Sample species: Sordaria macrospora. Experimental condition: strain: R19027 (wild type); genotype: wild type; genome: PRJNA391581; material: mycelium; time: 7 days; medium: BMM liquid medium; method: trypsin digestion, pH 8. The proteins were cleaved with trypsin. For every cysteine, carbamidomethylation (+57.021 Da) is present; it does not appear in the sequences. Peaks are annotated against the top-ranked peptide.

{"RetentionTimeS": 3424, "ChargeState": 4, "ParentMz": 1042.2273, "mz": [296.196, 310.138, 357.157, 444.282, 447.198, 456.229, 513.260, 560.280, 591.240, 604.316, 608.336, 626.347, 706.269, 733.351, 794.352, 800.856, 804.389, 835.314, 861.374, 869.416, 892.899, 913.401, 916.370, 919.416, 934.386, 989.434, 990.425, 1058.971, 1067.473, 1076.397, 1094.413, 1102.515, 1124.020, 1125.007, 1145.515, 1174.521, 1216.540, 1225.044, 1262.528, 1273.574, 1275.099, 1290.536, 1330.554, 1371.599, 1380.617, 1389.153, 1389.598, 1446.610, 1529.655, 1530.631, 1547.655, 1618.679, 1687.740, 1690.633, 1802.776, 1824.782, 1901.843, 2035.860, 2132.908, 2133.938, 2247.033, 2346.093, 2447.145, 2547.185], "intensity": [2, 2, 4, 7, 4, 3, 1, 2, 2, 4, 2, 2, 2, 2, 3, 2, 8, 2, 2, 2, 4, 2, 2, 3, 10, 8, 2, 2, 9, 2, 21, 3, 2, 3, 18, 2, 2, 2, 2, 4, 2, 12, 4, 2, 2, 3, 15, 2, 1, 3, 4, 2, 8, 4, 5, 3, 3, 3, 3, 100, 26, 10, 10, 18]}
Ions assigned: 2133.938 (y(20)), 2247.033 (y(21)), 1094.413 (b(9)), 1145.515 (y(10)), 1389.598 (b(12)), 1290.536 (b(11)), 934.386 (b(8)), 2346.093 (y(22)), 2447.145 (y(23)), 1067.473 (y(20)++), 1687.740 (y(16)), 804.389 (y(7)), 444.282 (y(4)), 1802.776 (b(17)-H2O), 447.198 (internal PPDH), 357.157 (internal VCP), 604.316 (y(5)), 1547.655 (b(14)), 1273.574 (y(12)), 919.416 (y(8)), 1901.843 (b(18)-H2O), 1530.631 (b(14)-NH3), 1824.782 (y(17)), 1389.153 (y(27)++), 456.229 (internal VCPV), 835.314 (b(7)), 1058.971 (y(20)-NH3++), 296.196 (internal PVV), 800.856 (b(15)-H2O++), 1124.020 (y(21)++), 1446.610 (b(13)), 1380.617 (y(27)-NH3++), 591.240 (b(5)), 1371.599 (b(12)-H2O), 1076.397 (b(9)-H2O), 706.269 (b(6)), 916.370 (b(8)-H2O), 310.138 (internal PPD), 733.351 (y(6)), 1618.679 (b(15)), 1216.540 (y(11)), 1529.655 (b(14)-H2O)
Call: SKEMDDEVCPVVGTATTVLPPDHPSTEGAPEDAECPVTK (confidence 0.99)
PTMs: only the fixed ones | Formula: C174H277N45O67S3 | Monoisotopic mass: 4164.8814 Da | Precursor error: -0.3 ppm | Matched intensity: 81% | Bonds covered: 24 of 38 | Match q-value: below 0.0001 | Protein match: Uncharacterized protein (SMACR_03617, A0A8S8ZZ68) | Location: 85-123 | Species: Sordaria macrospora | Measured neutral mass: 4164.880 Da | Residues whose order the peaks leave open: S1-D5, P10-V11, P20-D22, P24-E27, P30-E31, P36-K39